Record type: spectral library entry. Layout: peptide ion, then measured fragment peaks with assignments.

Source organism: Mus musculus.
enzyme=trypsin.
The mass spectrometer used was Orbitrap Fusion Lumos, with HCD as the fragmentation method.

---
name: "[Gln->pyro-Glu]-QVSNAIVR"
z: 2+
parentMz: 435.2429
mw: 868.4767
ions:
  - {mz: 115.05, intensity: 1}
  - {mz: 116.07, intensity: 1}
  - {mz: 138.09, intensity: 3}
  - {mz: 139.05, intensity: 6}
  - {mz: 142.10, intensity: 2}
  - {mz: 155.12, intensity: 3}
  - {mz: 156.08, intensity: 2}
  - {mz: 157.06, intensity: 6}
  - {mz: 157.11, intensity: 1, ion: "y1-H2O"}
  - {mz: 157.13, intensity: 2, ion: "int(AI-CO)"}
  - {mz: 158.09, intensity: 6, ion: "y1-NH3"}
  - {mz: 167.04, intensity: 1}
  - {mz: 174.09, intensity: 3, ion: "int(SN-CO)"}
  - {mz: 175.12, intensity: 47, ion: "y1"}
  - {mz: 183.11, intensity: 74, ion: "a2"}
  - {mz: 184.07, intensity: 5, ion: "int(SN-H2O)"}
  - {mz: 185.05, intensity: 4}
  - {mz: 185.13, intensity: 2, ion: "int(AI)"}
  - {mz: 185.16, intensity: 3, ion: "int(IV-CO)"}
  - {mz: 186.09, intensity: 4, ion: "int(NA)"}
  - {mz: 187.11, intensity: 1, ion: "int(VS)"}
  - {mz: 202.08, intensity: 26, ion: "int(SN)"}
  - {mz: 211.11, intensity: 14, ion: "b2"}
  - {mz: 212.14, intensity: 1}
  - {mz: 213.16, intensity: 3, ion: "int(IV)"}
  - {mz: 228.10, intensity: 7}
  - {mz: 237.12, intensity: 1}
  - {mz: 238.08, intensity: 1}
  - {mz: 239.15, intensity: 2}
  - {mz: 246.11, intensity: 1}
  - {mz: 248.65, intensity: 1}
  - {mz: 254.15, intensity: 4}
  - {mz: 255.11, intensity: 2, ion: "int(SNA-H2O)"}
  - {mz: 256.09, intensity: 3}
  - {mz: 256.18, intensity: 1, ion: "y2-H2O"}
  - {mz: 257.16, intensity: 16, ion: "y2-NH3"}
  - {mz: 269.65, intensity: 6}
  - {mz: 273.12, intensity: 13, ion: "int(SNA)"}
  - {mz: 274.19, intensity: 100, ion: "y2"}
  - {mz: 280.13, intensity: 2, ion: "b3-H2O"}
  - {mz: 282.17, intensity: 1}
  - {mz: 284.17, intensity: 2}
  - {mz: 298.14, intensity: 11, ion: "b3"}
  - {mz: 299.17, intensity: 3, ion: "int(NAI)"}
  - {mz: 312.68, intensity: 2}
  - {mz: 323.17, intensity: 9}
  - {mz: 341.18, intensity: 33}
  - {mz: 349.15, intensity: 15}
  - {mz: 352.23, intensity: 1}
  - {mz: 366.18, intensity: 3}
  - {mz: 367.16, intensity: 6}
  - {mz: 369.18, intensity: 4}
  - {mz: 370.24, intensity: 4, ion: "y3-NH3"}
  - {mz: 384.19, intensity: 4, ion: "a4"}
  - {mz: 386.20, intensity: 2, ion: "int(SNAI)"}
  - {mz: 387.27, intensity: 66, ion: "y3"}
  - {mz: 394.17, intensity: 6, ion: "b4-H2O"}
  - {mz: 395.15, intensity: 5, ion: "b4-NH3"}
  - {mz: 397.25, intensity: 4}
  - {mz: 412.18, intensity: 13, ion: "b4"}
  - {mz: 420.19, intensity: 3}
  - {mz: 438.20, intensity: 3}
  - {mz: 441.28, intensity: 2, ion: "y4-NH3"}
  - {mz: 458.31, intensity: 80, ion: "y4"}
  - {mz: 465.21, intensity: 3, ion: "b5-H2O"}
  - {mz: 466.19, intensity: 2, ion: "b5-NH3"}
  - {mz: 468.29, intensity: 6}
  - {mz: 483.22, intensity: 36, ion: "b5"}
  - {mz: 533.27, intensity: 3}
  - {mz: 538.30, intensity: 2}
  - {mz: 551.28, intensity: 5}
  - {mz: 555.32, intensity: 15, ion: "y5-NH3"}
  - {mz: 572.35, intensity: 32, ion: "y5"}
  - {mz: 583.32, intensity: 3}
  - {mz: 624.34, intensity: 5}
  - {mz: 641.37, intensity: 2, ion: "y6-H2O"}
  - {mz: 642.35, intensity: 34, ion: "y6-NH3"}
  - {mz: 652.34, intensity: 3}
  - {mz: 659.38, intensity: 35, ion: "y6"}
  - {mz: 670.35, intensity: 11}
  - {mz: 769.42, intensity: 1}
Estimated confidence: secure

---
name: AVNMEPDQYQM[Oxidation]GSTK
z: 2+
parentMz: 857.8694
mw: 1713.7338
ions:
  - {mz: 143.12, intensity: 9, ion: "a2"}
  - {mz: 170.09, intensity: 4}
  - {mz: 171.11, intensity: 9, ion: "b2"}
  - {mz: 181.61, intensity: 3}
  - {mz: 213.09, intensity: 2, ion: "int(PD)"}
  - {mz: 214.12, intensity: 5, ion: "int(VN)"}
  - {mz: 215.14, intensity: 2}
  - {mz: 218.09, intensity: 8, ion: "int(NM-CO)"}
  - {mz: 229.06, intensity: 5}
  - {mz: 240.13, intensity: 7}
  - {mz: 242.11, intensity: 3}
  - {mz: 243.13, intensity: 4}
  - {mz: 244.16, intensity: 3}
  - {mz: 246.09, intensity: 16, ion: "int(NM)"}
  - {mz: 248.16, intensity: 2, ion: "y2"}
  - {mz: 249.16, intensity: 2}
  - {mz: 255.13, intensity: 2}
  - {mz: 261.09, intensity: 4, ion: "int(ME)"}
  - {mz: 285.15, intensity: 53, ion: "b3"}
  - {mz: 316.10, intensity: 2}
  - {mz: 332.13, intensity: 2}
  - {mz: 335.19, intensity: 2, ion: "y3"}
  - {mz: 340.20, intensity: 12}
  - {mz: 341.08, intensity: 2}
  - {mz: 341.14, intensity: 4, ion: "int(PDQ)"}
  - {mz: 358.10, intensity: 4}
  - {mz: 369.18, intensity: 4}
  - {mz: 373.15, intensity: 2}
  - {mz: 375.13, intensity: 18, ion: "int(NME)"}
  - {mz: 388.20, intensity: 5, ion: "a4"}
  - {mz: 392.21, intensity: 7, ion: "y4"}
  - {mz: 416.19, intensity: 7, ion: "b4"}
  - {mz: 429.14, intensity: 3}
  - {mz: 446.17, intensity: 8}
  - {mz: 469.24, intensity: 2}
  - {mz: 475.25, intensity: 5, ion: "y5-CH4SO"}
  - {mz: 500.21, intensity: 4}
  - {mz: 502.19, intensity: 2}
  - {mz: 504.20, intensity: 3, ion: "int(PDQY)"}
  - {mz: 517.24, intensity: 3, ion: "a5"}
  - {mz: 521.23, intensity: 2, ion: "y5-H2O"}
  - {mz: 527.22, intensity: 2, ion: "b5-H2O"}
  - {mz: 528.21, intensity: 4, ion: "b5-NH3"}
  - {mz: 533.28, intensity: 8}
  - {mz: 539.25, intensity: 8, ion: "y5"}
  - {mz: 545.24, intensity: 5, ion: "b5"}
  - {mz: 553.76, intensity: 2, ion: "y10-CH4SO^2"}
  - {mz: 585.76, intensity: 11, ion: "y10^2"}
  - {mz: 603.31, intensity: 2, ion: "y6-CH4SO"}
  - {mz: 632.26, intensity: 3, ion: "int(PDQYQ)"}
  - {mz: 650.28, intensity: 4, ion: "y11^2"}
  - {mz: 667.30, intensity: 7, ion: "y6"}
  - {mz: 715.30, intensity: 2}
  - {mz: 737.98, intensity: 2}
  - {mz: 766.37, intensity: 5, ion: "y7-CH4SO"}
  - {mz: 770.34, intensity: 3}
  - {mz: 770.68, intensity: 2}
  - {mz: 776.68, intensity: 2}
  - {mz: 779.30, intensity: 2, ion: "int(PDQYQM[Oxidation])"}
  - {mz: 813.70, intensity: 2}
  - {mz: 819.36, intensity: 2}
  - {mz: 824.88, intensity: 3}
  - {mz: 830.37, intensity: 8, ion: "y7"}
  - {mz: 877.40, intensity: 4}
  - {mz: 889.89, intensity: 2}
  - {mz: 894.43, intensity: 3, ion: "y8-CH4SO"}
  - {mz: 923.35, intensity: 2}
  - {mz: 941.40, intensity: 4, ion: "y8-NH3"}
  - {mz: 953.92, intensity: 5}
  - {mz: 958.42, intensity: 8, ion: "y8"}
  - {mz: 970.36, intensity: 1}
  - {mz: 1006.38, intensity: 3}
  - {mz: 1019.44, intensity: 3}
  - {mz: 1021.45, intensity: 2}
  - {mz: 1035.45, intensity: 10}
  - {mz: 1071.45, intensity: 2}
  - {mz: 1073.45, intensity: 5, ion: "y9"}
  - {mz: 1078.47, intensity: 2}
  - {mz: 1088.49, intensity: 4}
  - {mz: 1091.00, intensity: 2}
  - {mz: 1100.00, intensity: 2}
  - {mz: 1106.51, intensity: 64, ion: "y10-CH4SO"}
  - {mz: 1137.48, intensity: 2}
  - {mz: 1152.49, intensity: 5, ion: "y10-H2O"}
  - {mz: 1155.49, intensity: 7}
  - {mz: 1164.02, intensity: 3}
  - {mz: 1164.51, intensity: 4}
  - {mz: 1170.50, intensity: 100, ion: "y10"}
  - {mz: 1217.54, intensity: 4}
  - {mz: 1235.54, intensity: 8, ion: "y11-CH4SO"}
  - {mz: 1266.49, intensity: 2}
  - {mz: 1281.54, intensity: 6, ion: "y11-H2O"}
  - {mz: 1299.55, intensity: 12, ion: "y11"}
  - {mz: 1366.58, intensity: 4, ion: "y12-CH4SO"}
  - {mz: 1430.59, intensity: 7, ion: "y12"}
  - {mz: 1481.62, intensity: 2}
  - {mz: 1538.61, intensity: 2}
  - {mz: 1544.63, intensity: 3, ion: "y13"}
  - {mz: 1545.62, intensity: 3, ion: "y13 iso1"}
  - {mz: 1572.16, intensity: 2}
Estimated confidence: secure

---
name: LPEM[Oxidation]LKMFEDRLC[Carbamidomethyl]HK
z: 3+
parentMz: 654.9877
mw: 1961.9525
ions:
  - {mz: 183.15, intensity: 15, ion: "a2"}
  - {mz: 199.11, intensity: 12}
  - {mz: 211.14, intensity: 11, ion: "b2"}
  - {mz: 227.10, intensity: 15}
  - {mz: 249.16, intensity: 5}
  - {mz: 266.16, intensity: 3, ion: "y2-H2O"}
  - {mz: 277.08, intensity: 3}
  - {mz: 284.17, intensity: 7, ion: "y2"}
  - {mz: 310.14, intensity: 3}
  - {mz: 312.19, intensity: 3, ion: "a3"}
  - {mz: 322.17, intensity: 3, ion: "b3-H2O"}
  - {mz: 340.18, intensity: 4, ion: "b3"}
  - {mz: 348.19, intensity: 3}
  - {mz: 357.20, intensity: 7, ion: "y5^2"}
  - {mz: 374.14, intensity: 11, ion: "int(PEM[Oxidation])"}
  - {mz: 405.70, intensity: 4, ion: "y6-H2O^2"}
  - {mz: 414.71, intensity: 16, ion: "y6^2"}
  - {mz: 423.22, intensity: 4, ion: "b4-CH4SO"}
  - {mz: 444.20, intensity: 3, ion: "y3"}
  - {mz: 470.27, intensity: 4}
  - {mz: 487.22, intensity: 9, ion: "b4"}
  - {mz: 500.28, intensity: 5}
  - {mz: 541.93, intensity: 5, ion: "y12^3"}
  - {mz: 552.76, intensity: 6, ion: "y8^2"}
  - {mz: 553.93, intensity: 3}
  - {mz: 555.36, intensity: 3}
  - {mz: 557.61, intensity: 5}
  - {mz: 559.26, intensity: 3}
  - {mz: 559.60, intensity: 4}
  - {mz: 572.31, intensity: 3}
  - {mz: 572.93, intensity: 5}
  - {mz: 574.60, intensity: 5}
  - {mz: 578.94, intensity: 5}
  - {mz: 583.35, intensity: 9}
  - {mz: 584.29, intensity: 3}
  - {mz: 584.94, intensity: 6, ion: "y13^3"}
  - {mz: 589.96, intensity: 27}
  - {mz: 595.96, intensity: 53}
  - {mz: 605.62, intensity: 5}
  - {mz: 609.28, intensity: 5, ion: "y9-H2O^2"}
  - {mz: 611.29, intensity: 35}
  - {mz: 615.31, intensity: 3, ion: "int(PEM[Oxidation]LK)"}
  - {mz: 617.29, intensity: 100, ion: "y14^3"}
  - {mz: 618.28, intensity: 16, ion: "y9^2"}
  - {mz: 627.65, intensity: 10}
  - {mz: 630.41, intensity: 3}
  - {mz: 633.66, intensity: 17, ion: "precursor-CH4SO^3"}
  - {mz: 648.98, intensity: 11, ion: "precursor-H2O^3"}
  - {mz: 673.33, intensity: 4, ion: "y10-H2O^2"}
  - {mz: 673.82, intensity: 4, ion: "y10-NH3^2"}
  - {mz: 682.33, intensity: 18, ion: "y10^2"}
  - {mz: 713.38, intensity: 5, ion: "y5"}
  - {mz: 716.34, intensity: 3}
  - {mz: 729.87, intensity: 5, ion: "y11-H2O^2"}
  - {mz: 730.36, intensity: 5, ion: "y11-NH3^2"}
  - {mz: 738.87, intensity: 18, ion: "y11^2"}
  - {mz: 751.86, intensity: 3}
  - {mz: 771.38, intensity: 9}
  - {mz: 780.39, intensity: 29, ion: "y12-CH4SO^2"}
  - {mz: 783.85, intensity: 5}
  - {mz: 803.87, intensity: 7, ion: "y12-NH3^2"}
  - {mz: 804.37, intensity: 4}
  - {mz: 806.39, intensity: 4}
  - {mz: 806.89, intensity: 6}
  - {mz: 812.39, intensity: 20, ion: "y12^2"}
  - {mz: 820.38, intensity: 9}
  - {mz: 820.89, intensity: 11}
  - {mz: 828.40, intensity: 6, ion: "y6"}
  - {mz: 829.39, intensity: 12}
  - {mz: 835.91, intensity: 14}
  - {mz: 838.39, intensity: 5}
  - {mz: 840.39, intensity: 6, ion: "b13^2"}
  - {mz: 844.91, intensity: 29, ion: "y13-CH4SO^2"}
  - {mz: 852.38, intensity: 11}
  - {mz: 858.90, intensity: 4}
  - {mz: 861.39, intensity: 15}
  - {mz: 862.93, intensity: 3}
  - {mz: 863.43, intensity: 5}
  - {mz: 867.90, intensity: 11, ion: "y13-H2O^2"}
  - {mz: 876.91, intensity: 29, ion: "y13^2"}
  - {mz: 884.43, intensity: 5}
  - {mz: 884.93, intensity: 7}
  - {mz: 885.93, intensity: 9}
  - {mz: 893.44, intensity: 25, ion: "y14-CH4SO^2"}
  - {mz: 894.93, intensity: 4}
  - {mz: 895.43, intensity: 5}
  - {mz: 908.92, intensity: 4, ion: "b14^2"}
  - {mz: 909.43, intensity: 6, ion: "b14^2 iso1"}
  - {mz: 916.43, intensity: 4, ion: "y14-H2O^2"}
  - {mz: 917.43, intensity: 4}
  - {mz: 917.93, intensity: 11}
  - {mz: 925.43, intensity: 19, ion: "y14^2"}
  - {mz: 957.45, intensity: 6, ion: "y7"}
  - {mz: 976.43, intensity: 5}
  - {mz: 1086.51, intensity: 3, ion: "y8-H2O"}
  - {mz: 1104.52, intensity: 12, ion: "y8"}
  - {mz: 1107.46, intensity: 6}
  - {mz: 1217.55, intensity: 4, ion: "y9-H2O"}
  - {mz: 1235.56, intensity: 18, ion: "y9"}
  - {mz: 1363.65, intensity: 6, ion: "y10"}
Estimated confidence: secure

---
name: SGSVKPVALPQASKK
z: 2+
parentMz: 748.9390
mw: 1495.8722
ions:
  - {mz: 129.10, intensity: 29, ion: "y1-H2O"}
  - {mz: 136.07, intensity: 1}
  - {mz: 145.06, intensity: 1, ion: "b2"}
  - {mz: 147.11, intensity: 2, ion: "y1"}
  - {mz: 159.11, intensity: 1}
  - {mz: 198.12, intensity: 1, ion: "int(PQ-CO)"}
  - {mz: 204.10, intensity: 2, ion: "a3"}
  - {mz: 214.08, intensity: 10, ion: "b3-H2O"}
  - {mz: 216.13, intensity: 3, ion: "int(SK)"}
  - {mz: 226.12, intensity: 5, ion: "int(PQ)"}
  - {mz: 228.17, intensity: 6, ion: "int(VK)"}
  - {mz: 232.09, intensity: 19, ion: "b3"}
  - {mz: 244.16, intensity: 1}
  - {mz: 249.16, intensity: 2}
  - {mz: 268.13, intensity: 2}
  - {mz: 268.16, intensity: 4, ion: "int(PVA)"}
  - {mz: 275.21, intensity: 4, ion: "y2"}
  - {mz: 285.15, intensity: 10}
  - {mz: 295.14, intensity: 1}
  - {mz: 297.15, intensity: 6, ion: "int(PQA)"}
  - {mz: 297.19, intensity: 1}
  - {mz: 303.16, intensity: 9, ion: "a4"}
  - {mz: 313.15, intensity: 16, ion: "b4-H2O"}
  - {mz: 325.22, intensity: 2, ion: "int(VKP)"}
  - {mz: 331.16, intensity: 8, ion: "b4"}
  - {mz: 353.25, intensity: 2}
  - {mz: 362.24, intensity: 4, ion: "y3"}
  - {mz: 381.25, intensity: 5, ion: "int(PVAL)"}
  - {mz: 384.19, intensity: 4, ion: "int(PQAS)"}
  - {mz: 433.27, intensity: 4, ion: "y4"}
  - {mz: 441.24, intensity: 2, ion: "b5-H2O"}
  - {mz: 459.25, intensity: 3, ion: "b5"}
  - {mz: 494.27, intensity: 1}
  - {mz: 509.34, intensity: 4}
  - {mz: 512.28, intensity: 10, ion: "int(PQASK)"}
  - {mz: 519.82, intensity: 3, ion: "y10^2"}
  - {mz: 530.29, intensity: 4}
  - {mz: 556.31, intensity: 2, ion: "b6"}
  - {mz: 574.86, intensity: 1, ion: "y11-H2O^2"}
  - {mz: 583.86, intensity: 11, ion: "y11^2"}
  - {mz: 587.35, intensity: 1}
  - {mz: 606.36, intensity: 1, ion: "int(PVALPQ)"}
  - {mz: 640.38, intensity: 3, ion: "y6-H2O"}
  - {mz: 641.37, intensity: 1}
  - {mz: 643.38, intensity: 2}
  - {mz: 649.40, intensity: 1}
  - {mz: 655.37, intensity: 2, ion: "b7"}
  - {mz: 658.38, intensity: 36, ion: "y6"}
  - {mz: 677.40, intensity: 4}
  - {mz: 684.89, intensity: 1}
  - {mz: 694.83, intensity: 1}
  - {mz: 726.41, intensity: 4, ion: "b8"}
  - {mz: 739.94, intensity: 4, ion: "precursor-H2O^2"}
  - {mz: 764.43, intensity: 2}
  - {mz: 771.47, intensity: 6, ion: "y7"}
  - {mz: 805.48, intensity: 1}
  - {mz: 839.49, intensity: 12, ion: "b9"}
  - {mz: 842.51, intensity: 9, ion: "y8"}
  - {mz: 892.52, intensity: 5}
  - {mz: 910.53, intensity: 6}
  - {mz: 941.57, intensity: 5, ion: "y9"}
  - {mz: 967.59, intensity: 2}
  - {mz: 1020.61, intensity: 6, ion: "y10-H2O"}
  - {mz: 1038.62, intensity: 100, ion: "y10"}
  - {mz: 1064.61, intensity: 2, ion: "b11"}
  - {mz: 1135.64, intensity: 2, ion: "b12"}
  - {mz: 1166.72, intensity: 10, ion: "y11"}
  - {mz: 1222.67, intensity: 3, ion: "b13"}
Estimated confidence: secure